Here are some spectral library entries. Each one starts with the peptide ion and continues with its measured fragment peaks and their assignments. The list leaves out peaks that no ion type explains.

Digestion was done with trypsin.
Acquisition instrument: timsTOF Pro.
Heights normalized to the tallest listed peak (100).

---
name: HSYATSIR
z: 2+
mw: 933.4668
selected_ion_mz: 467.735
data:
  - [336.151, 3, "internal YAT"]
  - [375.228, 3, "y(3)"]
  - [388.158, 4, "b(3)"]
  - [459.251, 7, "y(4)-17"]
  - [476.277, 3, "y(4)"]
  - [530.290, 3, "y(5)-17"]
  - [547.312, 19, "y(5)"]
  - [647.263, 5, "b(6)"]
  - [710.372, 35, "y(6)"]
  - [779.389, 11, "y(7)-18"]
  - [797.404, 100, "y(7)"]
Estimated probability: 99%